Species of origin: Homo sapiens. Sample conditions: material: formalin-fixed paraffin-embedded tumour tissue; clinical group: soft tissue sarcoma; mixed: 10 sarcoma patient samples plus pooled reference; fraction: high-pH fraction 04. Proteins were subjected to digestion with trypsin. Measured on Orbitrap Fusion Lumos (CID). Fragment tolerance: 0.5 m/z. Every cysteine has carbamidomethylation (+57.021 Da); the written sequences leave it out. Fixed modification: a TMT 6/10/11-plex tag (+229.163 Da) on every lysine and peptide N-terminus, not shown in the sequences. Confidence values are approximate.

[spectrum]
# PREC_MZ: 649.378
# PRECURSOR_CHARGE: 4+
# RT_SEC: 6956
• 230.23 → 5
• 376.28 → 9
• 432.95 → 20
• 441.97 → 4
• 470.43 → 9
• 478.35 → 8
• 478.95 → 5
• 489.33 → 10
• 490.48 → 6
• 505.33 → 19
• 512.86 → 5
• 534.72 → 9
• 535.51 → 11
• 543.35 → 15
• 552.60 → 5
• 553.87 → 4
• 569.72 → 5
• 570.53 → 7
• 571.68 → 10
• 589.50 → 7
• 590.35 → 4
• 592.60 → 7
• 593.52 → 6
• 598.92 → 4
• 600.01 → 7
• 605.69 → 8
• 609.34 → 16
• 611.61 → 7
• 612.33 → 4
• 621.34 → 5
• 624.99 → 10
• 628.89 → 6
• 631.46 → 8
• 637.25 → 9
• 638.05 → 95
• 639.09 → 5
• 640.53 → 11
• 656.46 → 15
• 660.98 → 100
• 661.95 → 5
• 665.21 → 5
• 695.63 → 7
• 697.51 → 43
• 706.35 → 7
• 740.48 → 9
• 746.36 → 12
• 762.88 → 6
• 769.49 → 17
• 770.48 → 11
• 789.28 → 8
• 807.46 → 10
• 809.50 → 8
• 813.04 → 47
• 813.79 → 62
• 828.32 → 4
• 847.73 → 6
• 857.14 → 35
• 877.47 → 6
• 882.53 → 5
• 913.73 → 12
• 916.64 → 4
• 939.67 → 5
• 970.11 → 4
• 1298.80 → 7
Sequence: no reliable match
Measured neutral mass: 2593.483 Da